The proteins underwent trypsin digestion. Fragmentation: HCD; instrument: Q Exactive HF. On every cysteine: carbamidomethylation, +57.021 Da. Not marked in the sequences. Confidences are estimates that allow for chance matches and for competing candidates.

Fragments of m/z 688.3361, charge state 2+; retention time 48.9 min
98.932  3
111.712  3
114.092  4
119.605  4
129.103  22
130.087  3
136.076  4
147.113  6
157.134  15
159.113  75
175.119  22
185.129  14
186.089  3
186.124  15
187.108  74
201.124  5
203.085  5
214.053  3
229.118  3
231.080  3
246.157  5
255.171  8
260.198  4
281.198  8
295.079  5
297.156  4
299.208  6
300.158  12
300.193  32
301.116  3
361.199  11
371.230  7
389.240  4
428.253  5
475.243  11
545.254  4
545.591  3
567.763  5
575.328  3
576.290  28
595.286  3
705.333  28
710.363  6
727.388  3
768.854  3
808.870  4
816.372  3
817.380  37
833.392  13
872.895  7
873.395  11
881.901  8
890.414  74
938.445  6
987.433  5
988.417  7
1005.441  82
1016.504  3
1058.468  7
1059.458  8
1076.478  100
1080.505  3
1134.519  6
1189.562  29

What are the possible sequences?
1) SVIAN[Deamidated]GQETNWR 0.99

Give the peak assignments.
1076.478 -> y9, 1005.441 -> y8, 159.113 -> a2, 187.108 -> b2, 890.414 -> y7, 300.193 -> b3, 1189.562 -> y10, 705.333 -> y5, 576.290 -> y4, 175.119 -> y1, 157.134 -> internal IA-CO, 185.129 -> internal IA, 833.392 -> y6, 300.158 -> internal IAN[Deamidated], 873.395 -> y7-NH3, 361.199 -> y2, 475.243 -> y3, 1059.458 -> y9-NH3, 371.230 -> b4, 1058.468 -> y9-H2O, 988.417 -> y8-NH3, 987.433 -> y8-H2O, 186.089 -> internal GQ, 816.372 -> y6-NH3, 595.286 -> y10^2, 301.116 -> internal N[Deamidated]GQ

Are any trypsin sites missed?
No missed sites.

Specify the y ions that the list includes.
y1, y2, y3, y4, y5, y6, y7, y8, y9 and y10.

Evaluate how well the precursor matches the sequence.
Calculated m/z 688.3337 implies an error of +3.5 ppm.